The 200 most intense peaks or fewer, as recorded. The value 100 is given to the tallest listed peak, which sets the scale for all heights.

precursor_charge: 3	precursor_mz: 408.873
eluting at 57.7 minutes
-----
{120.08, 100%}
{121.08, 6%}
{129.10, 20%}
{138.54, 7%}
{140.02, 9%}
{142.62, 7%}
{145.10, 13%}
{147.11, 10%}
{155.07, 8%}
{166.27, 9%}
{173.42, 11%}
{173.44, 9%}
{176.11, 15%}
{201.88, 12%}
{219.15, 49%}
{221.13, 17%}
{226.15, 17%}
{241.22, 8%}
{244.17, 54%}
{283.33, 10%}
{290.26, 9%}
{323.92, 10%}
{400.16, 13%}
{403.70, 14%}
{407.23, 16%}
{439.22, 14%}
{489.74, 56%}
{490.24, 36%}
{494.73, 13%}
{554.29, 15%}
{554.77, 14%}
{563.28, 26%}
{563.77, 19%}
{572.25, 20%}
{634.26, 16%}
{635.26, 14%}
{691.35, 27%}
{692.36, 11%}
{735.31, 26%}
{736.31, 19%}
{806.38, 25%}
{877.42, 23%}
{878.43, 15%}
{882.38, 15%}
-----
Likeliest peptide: VFTAN(+0.98)HFYPK [0.99]
Modifications: deamidation on N5
Matched intensity: 64%
Bond coverage: 9 of 9
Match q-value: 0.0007
Source protein: Leucine-binding protein domain-containing protein (FEAC_09740, A0A0D8FYA6)
Taxon: Ferrimicrobium acidiphilum
Observed mass: 1223.597 Da
Stretches of unproven order: none
Marked peaks:
mz,ion
120.08,imm. F
489.74,y8(2+)
244.17,y2
219.15,a2
490.24,y8(2+) iso1
691.35,y5
563.28,y9(2+)
806.38,y6
877.42,y7
129.10,y1-H2O
226.15,y2-H2O
407.23,y3
554.29,y4
878.43,y7 iso1
439.22,y7(2+)
403.70,y6(2+)
400.16,internal N(+0.98)HF
692.36,y5 iso1
147.11,y1
121.08,imm. F iso1

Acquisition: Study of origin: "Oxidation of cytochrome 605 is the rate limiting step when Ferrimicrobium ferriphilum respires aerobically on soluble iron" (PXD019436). The sample derives from Ferrimicrobium acidiphilum DSM 19497. Conditions of this sample: strain: DSM 19497; material: cells. Protease for the digest: trypsin. Mass spectrometer: Orbitrap Fusion. Fragmentation method: HCD.